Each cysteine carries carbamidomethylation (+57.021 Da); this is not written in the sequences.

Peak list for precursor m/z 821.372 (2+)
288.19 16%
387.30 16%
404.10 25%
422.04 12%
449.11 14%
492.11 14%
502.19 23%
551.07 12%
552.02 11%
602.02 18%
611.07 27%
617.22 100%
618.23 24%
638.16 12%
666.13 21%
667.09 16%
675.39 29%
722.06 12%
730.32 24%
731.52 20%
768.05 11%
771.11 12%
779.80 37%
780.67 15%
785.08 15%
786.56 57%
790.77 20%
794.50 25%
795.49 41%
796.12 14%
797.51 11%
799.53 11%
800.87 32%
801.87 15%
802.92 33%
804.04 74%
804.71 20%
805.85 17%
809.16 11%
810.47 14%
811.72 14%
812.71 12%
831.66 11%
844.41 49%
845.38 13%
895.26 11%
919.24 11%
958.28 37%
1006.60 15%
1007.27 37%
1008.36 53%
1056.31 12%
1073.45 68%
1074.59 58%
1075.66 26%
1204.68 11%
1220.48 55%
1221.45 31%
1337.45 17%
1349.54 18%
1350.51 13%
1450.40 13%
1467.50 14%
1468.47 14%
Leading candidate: EYEFDNNIDDVIR, confident, 99%
Modified residues: none
Molecular formula: C71H104N18O27
Calculated monoisotopic mass: 1640.7318 Da
Matched intensity: 48%
Observed mass: 1640.729 Da
Residues whose order the peaks leave open: E1-Y2
Fragment annotation: y2 = 288.19, y3 = 387.30, y4 = 502.19, y5 = 617.22, y6 = 730.32, y7 = 844.41, y8 = 958.28, y9 = 1073.45, y10 = 1220.48, y11 = 1349.54, y11++ = 675.39, b3 = 422.04, b12 = 1467.50, b3-H2O = 404.10, b4-H2O = 551.07, b5-H2O = 666.13, b7-NH3 = 895.26, b8-H2O = 1007.27, b11-NH3 = 1337.45, y5 13C = 618.23, y7 13C = 845.38, y9 13C = 1074.59, y10 13C = 1221.45, y11 13C = 1350.51, b12 13C = 1468.47

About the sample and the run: The analysed material came from Pieris rapae rapae. The study characterizes the sperm proteome of the Cabbage White butterfly, comparing fertilizing eupyrene sperm with anucleate apyrene sperm. Sperm morphs were separated by panning from wild-caught adult males, pooled three males per biological replicate (six per morph), and analyzed label-free with technical replicates. Sample details: health: wild-caught adult male. Digested with trypsin. The instrument in this experiment was Orbitrap Fusion Lumos; ions were fragmented by CID. Expect fragment mass errors of up to 0.5 m/z.